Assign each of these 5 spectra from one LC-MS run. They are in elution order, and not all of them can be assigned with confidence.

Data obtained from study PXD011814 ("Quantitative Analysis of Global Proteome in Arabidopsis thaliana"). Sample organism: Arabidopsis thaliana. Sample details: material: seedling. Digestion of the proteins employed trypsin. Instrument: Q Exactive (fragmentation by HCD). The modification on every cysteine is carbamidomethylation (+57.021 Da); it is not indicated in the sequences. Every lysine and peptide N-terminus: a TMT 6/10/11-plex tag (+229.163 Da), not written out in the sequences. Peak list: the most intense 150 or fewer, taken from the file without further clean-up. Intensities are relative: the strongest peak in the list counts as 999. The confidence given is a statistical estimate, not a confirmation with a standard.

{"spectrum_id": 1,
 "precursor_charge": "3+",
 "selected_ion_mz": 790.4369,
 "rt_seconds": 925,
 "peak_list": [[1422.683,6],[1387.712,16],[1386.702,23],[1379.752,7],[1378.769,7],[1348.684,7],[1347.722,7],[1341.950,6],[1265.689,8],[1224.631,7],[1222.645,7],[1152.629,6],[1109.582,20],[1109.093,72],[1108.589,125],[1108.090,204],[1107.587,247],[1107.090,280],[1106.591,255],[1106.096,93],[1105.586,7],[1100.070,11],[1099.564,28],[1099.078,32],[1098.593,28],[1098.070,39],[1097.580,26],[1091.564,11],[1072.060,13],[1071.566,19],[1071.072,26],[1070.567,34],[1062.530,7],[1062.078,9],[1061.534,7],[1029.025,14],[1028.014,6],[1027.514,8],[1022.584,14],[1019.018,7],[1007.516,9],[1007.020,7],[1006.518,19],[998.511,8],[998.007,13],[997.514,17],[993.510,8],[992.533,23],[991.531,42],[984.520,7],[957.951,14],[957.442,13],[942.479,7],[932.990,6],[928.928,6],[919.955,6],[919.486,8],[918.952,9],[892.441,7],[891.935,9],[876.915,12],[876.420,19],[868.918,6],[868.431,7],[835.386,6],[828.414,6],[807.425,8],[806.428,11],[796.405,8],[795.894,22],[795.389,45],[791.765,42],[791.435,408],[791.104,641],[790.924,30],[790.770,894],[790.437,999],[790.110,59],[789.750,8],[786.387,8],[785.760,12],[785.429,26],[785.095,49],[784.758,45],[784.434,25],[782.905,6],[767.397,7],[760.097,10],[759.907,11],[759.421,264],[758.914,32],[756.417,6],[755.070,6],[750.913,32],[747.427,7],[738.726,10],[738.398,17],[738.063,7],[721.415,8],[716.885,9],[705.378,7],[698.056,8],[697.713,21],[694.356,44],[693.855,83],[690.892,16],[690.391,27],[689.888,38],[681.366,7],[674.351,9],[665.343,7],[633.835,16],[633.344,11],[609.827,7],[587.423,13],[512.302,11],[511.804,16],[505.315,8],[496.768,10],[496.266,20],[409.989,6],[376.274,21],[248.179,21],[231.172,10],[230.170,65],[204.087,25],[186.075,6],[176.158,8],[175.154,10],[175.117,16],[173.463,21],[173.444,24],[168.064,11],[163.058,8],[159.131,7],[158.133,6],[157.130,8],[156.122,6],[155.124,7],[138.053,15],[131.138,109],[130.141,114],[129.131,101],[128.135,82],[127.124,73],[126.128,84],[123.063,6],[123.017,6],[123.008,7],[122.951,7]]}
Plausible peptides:
* KCEDINECKEK, probability 99%
Chemical formula: C89[13C]16H177N21[15N]4O31S2 | Precursor mass error: -0.6 ppm | Measured neutral mass: 2368.289 Da
Peak labels: y1 (376.274); y2 (505.315); y4 2+ (511.804); y6 (1265.689); y6 2+ (633.344); y7 (1378.769); y7 2+ (689.888); y10 2+ (891.935); b1 (587.423); b4 (991.531); b4 2+ (496.266); b6 2+ (609.827); b7 2+ (674.351); b9 2+ (932.990); b10 2+ (997.514); y8-H2O 2+ (738.398); b7-H2O 2+ (665.343); precursor-H2O 3+ (784.434); precursor-NH3 3+ (784.758); precursor 3+ (790.437); whole tag (230.170); reporter (126.128); reporter (127.124); reporter (128.135); reporter (129.131); reporter (130.141); reporter (131.138); whole tag 13C (231.172); b4 2+ 13C (496.768); y4 2+ 13C (512.302); y7 2+ 13C (690.391); y7 2+ 13C2 (690.892); precursor-NH3 3+ 13C (785.095); precursor-NH3 3+ 13C2 (785.429); precursor-NH3 3+ 13C3 (785.760); precursor 3+ 13C (790.770); precursor 3+ 13C2 (791.104); precursor 3+ 13C3 (791.435); y10 2+ 13C (892.441); b4 13C (992.533); b10 2+ 13C (998.007); b10 2+ 13C2 (998.511)

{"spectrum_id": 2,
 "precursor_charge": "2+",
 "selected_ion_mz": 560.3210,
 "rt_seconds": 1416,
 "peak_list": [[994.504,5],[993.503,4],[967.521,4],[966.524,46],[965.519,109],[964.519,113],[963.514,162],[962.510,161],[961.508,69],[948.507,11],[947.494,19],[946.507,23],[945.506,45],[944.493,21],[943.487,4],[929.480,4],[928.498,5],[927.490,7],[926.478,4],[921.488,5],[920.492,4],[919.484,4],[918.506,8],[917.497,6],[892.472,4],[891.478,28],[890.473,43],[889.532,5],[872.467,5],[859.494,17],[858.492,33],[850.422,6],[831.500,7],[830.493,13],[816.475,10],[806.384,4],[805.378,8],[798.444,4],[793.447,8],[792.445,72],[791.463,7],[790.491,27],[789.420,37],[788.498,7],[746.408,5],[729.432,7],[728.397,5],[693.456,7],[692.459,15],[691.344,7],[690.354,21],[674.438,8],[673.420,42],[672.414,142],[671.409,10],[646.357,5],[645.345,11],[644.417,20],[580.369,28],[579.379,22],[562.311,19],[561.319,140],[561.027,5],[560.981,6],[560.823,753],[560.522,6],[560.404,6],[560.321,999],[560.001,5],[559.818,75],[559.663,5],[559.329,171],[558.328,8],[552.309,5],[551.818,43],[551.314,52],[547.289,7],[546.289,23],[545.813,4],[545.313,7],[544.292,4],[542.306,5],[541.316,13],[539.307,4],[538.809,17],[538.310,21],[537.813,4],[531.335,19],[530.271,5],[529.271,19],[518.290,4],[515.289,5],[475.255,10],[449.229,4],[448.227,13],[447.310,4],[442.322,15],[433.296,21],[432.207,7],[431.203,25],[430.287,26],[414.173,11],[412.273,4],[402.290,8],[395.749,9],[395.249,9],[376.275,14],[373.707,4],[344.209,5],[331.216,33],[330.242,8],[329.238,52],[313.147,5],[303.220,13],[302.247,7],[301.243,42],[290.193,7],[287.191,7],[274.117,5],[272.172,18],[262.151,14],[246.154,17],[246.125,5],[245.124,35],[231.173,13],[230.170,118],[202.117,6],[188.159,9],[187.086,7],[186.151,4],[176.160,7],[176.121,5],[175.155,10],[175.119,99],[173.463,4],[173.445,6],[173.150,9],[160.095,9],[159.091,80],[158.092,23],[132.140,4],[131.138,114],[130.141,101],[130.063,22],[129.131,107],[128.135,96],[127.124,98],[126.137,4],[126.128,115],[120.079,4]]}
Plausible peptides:
* TVEIWSR, probability 80%
* something unlisted, probability 20%
Measured neutral mass: 1118.627 Da
Peak labels: y1 (175.119); y2 (262.151); y3 (448.227); y5 (690.354); y6 (789.420); b1 (331.216); b2 (430.287); b4 (672.414); b5 (858.492); b6 (945.506); y1-NH3 (158.092); y2-NH3 (245.124); y3-NH3 (431.203); y4-NH3 (544.292); b2-H2O (412.273); b3-H2O (541.316); a1 (303.220); a2 (402.290); a3 (531.335); a4 (644.417); a5 (830.493); precursor-H2O 2+ (551.314); precursor 2+ (560.321); Imm-W (159.091); whole tag (230.170); reporter (126.128); reporter (127.124); reporter (128.135); reporter (129.131); reporter (130.141); reporter (131.138); reporter 13C (132.140); Imm-W 13C (160.095); y1 13C (176.121); whole tag 13C (231.173); y2-NH3 13C (246.125); y3-NH3 13C (432.207); y3 13C (449.229); precursor-H2O 2+ 13C (551.818); precursor 2+ 13C (560.823); b4 13C (673.420); a5 13C (831.500); b5 13C (859.494); b6 13C (946.507)

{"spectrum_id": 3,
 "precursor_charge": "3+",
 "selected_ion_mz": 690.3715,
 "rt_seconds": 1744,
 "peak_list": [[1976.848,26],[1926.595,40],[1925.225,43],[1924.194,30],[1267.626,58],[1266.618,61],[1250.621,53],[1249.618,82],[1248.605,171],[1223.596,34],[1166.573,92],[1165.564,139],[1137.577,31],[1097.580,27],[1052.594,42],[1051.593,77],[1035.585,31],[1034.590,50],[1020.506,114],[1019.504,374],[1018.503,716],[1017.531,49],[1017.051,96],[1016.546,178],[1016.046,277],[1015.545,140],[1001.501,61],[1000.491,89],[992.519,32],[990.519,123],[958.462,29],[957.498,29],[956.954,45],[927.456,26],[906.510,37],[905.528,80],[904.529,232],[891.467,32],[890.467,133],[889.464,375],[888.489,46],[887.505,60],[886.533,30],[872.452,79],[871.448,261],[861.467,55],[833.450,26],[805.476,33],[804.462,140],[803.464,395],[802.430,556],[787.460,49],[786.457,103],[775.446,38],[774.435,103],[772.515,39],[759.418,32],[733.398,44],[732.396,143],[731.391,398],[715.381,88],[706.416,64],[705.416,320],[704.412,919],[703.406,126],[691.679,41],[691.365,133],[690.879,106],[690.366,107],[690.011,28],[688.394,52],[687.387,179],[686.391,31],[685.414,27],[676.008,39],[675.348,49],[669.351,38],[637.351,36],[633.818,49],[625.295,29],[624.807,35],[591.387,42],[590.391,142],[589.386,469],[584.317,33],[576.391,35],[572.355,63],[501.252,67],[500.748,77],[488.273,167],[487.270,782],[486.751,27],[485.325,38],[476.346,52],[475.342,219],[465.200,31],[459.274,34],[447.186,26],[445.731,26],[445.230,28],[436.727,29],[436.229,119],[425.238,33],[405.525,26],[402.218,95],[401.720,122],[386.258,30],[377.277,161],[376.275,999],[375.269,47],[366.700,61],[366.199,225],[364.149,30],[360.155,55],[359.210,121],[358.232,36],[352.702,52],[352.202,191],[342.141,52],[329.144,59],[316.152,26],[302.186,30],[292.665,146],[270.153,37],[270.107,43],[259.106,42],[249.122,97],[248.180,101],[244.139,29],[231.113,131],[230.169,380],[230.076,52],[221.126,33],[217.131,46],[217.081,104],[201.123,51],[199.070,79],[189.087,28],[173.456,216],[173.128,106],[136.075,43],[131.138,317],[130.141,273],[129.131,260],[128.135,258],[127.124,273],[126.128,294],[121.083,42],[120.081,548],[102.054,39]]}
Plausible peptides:
* EQPFASEFTVDNVK, probability 99%
Chemical formula: C88[13C]8H147N19[15N]2O29 | Precursor mass error: +2.1 ppm | Measured neutral mass: 2068.093 Da
Peak labels: y1 (376.275); y2 (475.342); y3 (589.386); y4 (704.412); y6 (904.529); y7 (1051.593); b1 (359.210); b2 (487.270); b3 (584.317); b4 (731.391); b5 (802.430); b6 (889.464); b7 (1018.503); b8 (1165.564); b9 (1266.618); y3-NH3 (572.355); y4-NH3 (687.387); y5-NH3 (786.457); y6-NH3 (887.505); b6-H2O (871.448); b7-H2O (1000.491); b9-H2O (1248.605); a2 (459.274); a5 (774.435); a6 (861.467); a8 (1137.577); precursor 3+ (690.366); TV-CO internal (173.128); SE-CO internal (189.087); SE-H2O internal (199.070); TV internal (201.123); SE internal (217.081); FT-CO internal (221.126); DN internal (230.076); FT-H2O internal (231.113); FT internal (249.122); TVD internal (316.152); VDN internal (329.144); SEF internal (364.149); SEFT internal (465.200); Imm-E (102.054); Imm-F (120.081); whole tag (230.169); reporter (126.128); reporter (127.124); reporter (128.135); reporter (129.131); reporter (130.141); reporter (131.138); Imm-F 13C (121.083); y1 13C (377.277); y2 13C (476.346); b2 13C (488.273); y3 13C (590.391); y4-NH3 13C (688.394); y4 13C (705.416); y4 13C2 (706.416); b4 13C (732.396); b4 13C2 (733.398); y5-NH3 13C (787.460); b6-H2O 13C (872.452); b6 13C (890.467); b6 13C2 (891.467); y6 13C (905.528); b7-H2O 13C (1001.501); b7 13C (1019.504); b7 13C2 (1020.506); y7 13C (1052.594); b8 13C (1166.573); b9-H2O 13C (1249.618); b9-H2O 13C2 (1250.621); b9 13C (1267.626)

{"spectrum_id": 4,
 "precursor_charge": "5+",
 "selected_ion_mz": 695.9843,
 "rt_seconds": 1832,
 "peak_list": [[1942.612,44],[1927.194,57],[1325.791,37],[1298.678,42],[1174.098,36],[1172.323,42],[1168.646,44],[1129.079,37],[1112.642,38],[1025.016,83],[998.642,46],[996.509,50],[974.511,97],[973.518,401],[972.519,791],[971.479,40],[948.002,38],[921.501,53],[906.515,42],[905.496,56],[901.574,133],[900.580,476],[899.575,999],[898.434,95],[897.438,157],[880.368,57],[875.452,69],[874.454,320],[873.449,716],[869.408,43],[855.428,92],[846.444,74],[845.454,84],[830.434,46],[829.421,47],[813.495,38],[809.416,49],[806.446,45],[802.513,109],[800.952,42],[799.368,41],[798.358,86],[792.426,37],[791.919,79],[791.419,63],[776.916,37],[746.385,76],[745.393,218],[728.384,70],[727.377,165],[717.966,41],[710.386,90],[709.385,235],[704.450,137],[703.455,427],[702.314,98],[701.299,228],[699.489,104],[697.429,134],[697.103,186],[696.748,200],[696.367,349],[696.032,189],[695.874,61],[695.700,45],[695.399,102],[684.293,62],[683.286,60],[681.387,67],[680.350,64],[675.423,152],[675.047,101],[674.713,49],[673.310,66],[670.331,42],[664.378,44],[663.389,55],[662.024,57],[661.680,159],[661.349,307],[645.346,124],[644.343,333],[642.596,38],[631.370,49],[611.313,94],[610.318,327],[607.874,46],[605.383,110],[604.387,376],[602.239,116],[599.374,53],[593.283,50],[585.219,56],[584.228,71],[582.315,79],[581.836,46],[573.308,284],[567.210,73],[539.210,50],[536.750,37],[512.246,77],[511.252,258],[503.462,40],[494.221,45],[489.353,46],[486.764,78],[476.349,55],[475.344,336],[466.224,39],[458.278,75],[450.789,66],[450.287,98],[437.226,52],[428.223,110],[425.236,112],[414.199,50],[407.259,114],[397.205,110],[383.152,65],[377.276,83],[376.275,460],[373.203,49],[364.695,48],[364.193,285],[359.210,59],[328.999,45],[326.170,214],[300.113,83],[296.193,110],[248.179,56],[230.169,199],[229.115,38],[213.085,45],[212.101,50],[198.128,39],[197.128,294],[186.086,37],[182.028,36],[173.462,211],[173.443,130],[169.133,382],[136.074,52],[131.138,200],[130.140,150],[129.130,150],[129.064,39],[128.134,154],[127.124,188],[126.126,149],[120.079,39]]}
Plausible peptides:
* EVDATQVPVEANVVPVPDSTSNVPVVEVK, probability 99%
Chemical formula: C148[13C]8H257N35[15N]2O51 | Precursor mass error: -0.3 ppm | Measured neutral mass: 3474.885 Da
Peak labels: y1 (376.275); y2 (475.344); y3 (604.387); y4 (703.455); y5 (802.513); y6 (899.575); y6 2+ (450.287); y7 (998.642); b1 (359.210); b2 (458.278); b3 (573.308); b4 (644.343); b5 (745.393); b6 (873.449); b7 (972.519); b9 (1168.646); b5-H2O (727.377); a6 (845.454); VP-CO internal (169.133); AN internal (186.086); VP internal (197.128); PD internal (213.085); PVE internal (326.170); PVEA internal (397.205); VEAN internal (414.199); VPVE internal (425.236); PVEAN internal (511.252); PDSTSN internal (602.239); PVEANV internal (610.318); whole tag (230.169); reporter (126.126); reporter (127.124); reporter (128.134); reporter (129.130); reporter (130.140); reporter (131.138); y1 13C (377.276); y6 2+ 13C (450.789); y2 13C (476.349); b4 13C (645.346); b5-H2O 13C (728.384); b6 13C (874.454); b6 13C2 (875.452); y6 13C (900.580); b7 13C (973.518)

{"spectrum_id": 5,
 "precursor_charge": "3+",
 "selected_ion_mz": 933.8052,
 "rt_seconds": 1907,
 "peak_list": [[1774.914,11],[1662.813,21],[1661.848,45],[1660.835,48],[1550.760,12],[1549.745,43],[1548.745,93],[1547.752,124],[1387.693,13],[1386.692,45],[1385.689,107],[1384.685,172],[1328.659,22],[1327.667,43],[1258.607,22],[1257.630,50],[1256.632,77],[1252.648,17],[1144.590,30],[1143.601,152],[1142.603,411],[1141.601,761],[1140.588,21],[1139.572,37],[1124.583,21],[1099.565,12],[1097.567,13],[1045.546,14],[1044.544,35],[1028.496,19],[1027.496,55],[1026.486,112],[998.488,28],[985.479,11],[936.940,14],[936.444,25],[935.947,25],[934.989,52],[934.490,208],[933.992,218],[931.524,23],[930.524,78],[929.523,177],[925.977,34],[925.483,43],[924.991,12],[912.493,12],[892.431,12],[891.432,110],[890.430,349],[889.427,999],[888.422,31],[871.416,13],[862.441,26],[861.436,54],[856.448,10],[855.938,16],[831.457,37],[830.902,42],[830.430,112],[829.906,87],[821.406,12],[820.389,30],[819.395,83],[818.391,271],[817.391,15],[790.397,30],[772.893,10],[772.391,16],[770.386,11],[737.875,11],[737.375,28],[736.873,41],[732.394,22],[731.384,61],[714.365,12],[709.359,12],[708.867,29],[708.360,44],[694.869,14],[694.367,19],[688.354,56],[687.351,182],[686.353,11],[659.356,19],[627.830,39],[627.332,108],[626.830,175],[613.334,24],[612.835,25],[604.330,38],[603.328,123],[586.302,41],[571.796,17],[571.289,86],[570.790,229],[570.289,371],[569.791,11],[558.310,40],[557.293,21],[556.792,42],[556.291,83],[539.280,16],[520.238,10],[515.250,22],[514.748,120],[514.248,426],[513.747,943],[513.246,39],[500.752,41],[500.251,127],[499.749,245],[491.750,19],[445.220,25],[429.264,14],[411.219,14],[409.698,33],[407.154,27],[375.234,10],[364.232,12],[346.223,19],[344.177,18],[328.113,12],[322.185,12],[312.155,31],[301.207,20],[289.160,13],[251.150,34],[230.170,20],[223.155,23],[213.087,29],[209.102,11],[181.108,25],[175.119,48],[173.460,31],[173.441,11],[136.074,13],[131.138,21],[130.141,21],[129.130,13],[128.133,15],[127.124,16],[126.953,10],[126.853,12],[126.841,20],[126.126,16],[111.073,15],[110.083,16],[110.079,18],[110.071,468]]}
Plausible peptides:
* AQEEMAHLLYGADPDVVQPMTVR, probability 99%
Chemical formula: C119[13C]4H196N31[15N]O38S2 | Precursor mass error: +0.1 ppm | Measured neutral mass: 2798.394 Da
Peak labels: y1 (175.119); y3 (375.234); y5 (603.328); y6 (731.384); y8 (929.523); y9 (1044.544); y10 (1141.601); y11 (1256.632); y12 (1327.667); y13 (1384.685); y14 (1547.752); y15 (1660.835); b1 (301.207); b2 (429.264); b3 (558.310); b4 (687.351); b5 (818.391); b6 (889.427); b7 (1026.486); b7 2+ (513.747); b8 (1139.572); b8 2+ (570.289); b9 (1252.648); b9 2+ (626.830); b10 2+ (708.360); b11 2+ (736.873); b12 2+ (772.391); b13 2+ (829.906); b15 2+ (935.947); b16 2+ (985.479); y5-NH3 (586.302); y6-NH3 (714.365); y8-NH3 (912.493); y10-NH3 (1124.583); b6-H2O (871.416); a4 (659.356); a5 (790.397); a6 (861.436); a7 (998.488); AH-CO internal (181.108); AH internal (209.102); DP internal (213.087); HL-CO internal (223.155); HL internal (251.150); PDV internal (312.155); AHL internal (322.185); DPD internal (328.113); HLL internal (364.232); YGAD internal (407.154); PDVVQ internal (539.280); Imm-H (110.071); Imm-Y (136.074); whole tag (230.170); reporter (126.126); reporter (127.124); reporter (128.133); reporter (129.130); reporter (130.141); reporter (131.138); Imm-H 13C (111.073); b7 2+ 13C (514.248); b7 2+ 13C2 (514.748); b7 2+ 13C3 (515.250); b8 2+ 13C (570.790); b8 2+ 13C2 (571.289); b8 2+ 13C3 (571.796); y5 13C (604.330); b9 2+ 13C (627.332); b9 2+ 13C2 (627.830); b4 13C (688.354); b10 2+ 13C (708.867); y6 13C (732.394); b11 2+ 13C (737.375); b11 2+ 13C2 (737.875); b12 2+ 13C (772.893); b5 13C (819.395); a6 13C (862.441); b6 13C (890.430); b6 13C2 (891.432); b6 13C3 (892.431); y8 13C (930.524); y8 13C2 (931.524); b15 2+ 13C (936.444); b15 2+ 13C2 (936.940); b7 13C (1027.496); b7 13C2 (1028.496); y9 13C (1045.546); y10 13C (1142.603); y10 13C2 (1143.601); y11 13C (1257.630); y12 13C (1328.659); y13 13C (1385.689); y13 13C2 (1386.692); y13 13C3 (1387.693); y14 13C (1548.745); y14 13C2 (1549.745); y14 13C3 (1550.760); y15 13C (1661.848)